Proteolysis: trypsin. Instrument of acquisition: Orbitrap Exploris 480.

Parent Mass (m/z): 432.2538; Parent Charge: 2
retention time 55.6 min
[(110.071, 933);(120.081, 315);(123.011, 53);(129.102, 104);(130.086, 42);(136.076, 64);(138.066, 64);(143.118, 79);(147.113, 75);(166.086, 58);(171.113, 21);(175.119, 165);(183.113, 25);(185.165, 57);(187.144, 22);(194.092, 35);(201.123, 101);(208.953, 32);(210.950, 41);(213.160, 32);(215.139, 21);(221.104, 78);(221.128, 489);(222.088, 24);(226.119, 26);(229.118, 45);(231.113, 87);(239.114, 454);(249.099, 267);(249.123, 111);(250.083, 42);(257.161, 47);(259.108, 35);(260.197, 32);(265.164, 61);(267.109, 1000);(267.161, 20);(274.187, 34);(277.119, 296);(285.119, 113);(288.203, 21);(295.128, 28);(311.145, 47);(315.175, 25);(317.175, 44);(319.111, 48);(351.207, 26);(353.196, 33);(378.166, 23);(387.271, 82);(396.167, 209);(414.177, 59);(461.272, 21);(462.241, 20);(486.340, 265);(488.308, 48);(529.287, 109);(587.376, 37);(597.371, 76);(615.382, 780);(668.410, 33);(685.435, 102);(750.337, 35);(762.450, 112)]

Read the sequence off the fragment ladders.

Neutral mass 862.493 Da (precursor m/z 432.2538, 2+).

y ions, from the C-terminus, starting at water plus a proton (19.018):
y1 175.119: +156.101 = R
y2 274.187: +99.068 = V
y3 387.271: +113.084 = L/I
y4 486.340: +99.069 = V
y5 615.382: +129.042 = E
y6 762.450: +147.068 = F
Subtract the last y ion from the whole peptide (MH+): 101.05 = T

b ladder, starting at 1.007 for a proton, read from the N-terminus:
b2 249.123: +248.116 = a gap consistent with F + T
b3 378.166: +129.043 = E

The matched sequence, TFEVIVR, has a theoretical mass of 862.491 Da. Caveat: nothing in these steps tells L from I.

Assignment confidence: very high
Ion assignments: 175.119 -> y1 | 274.187 -> y2 | 387.271 -> y3 | 486.340 -> y4 | 615.382 -> y5 | 762.450 -> y6 | 249.123 -> b2 | 378.166 -> b3 | 257.161 -> y2-NH3 | 597.371 -> y5-H2O | 231.113 -> b2-H2O | 221.128 -> a2 | 120.081 -> imm F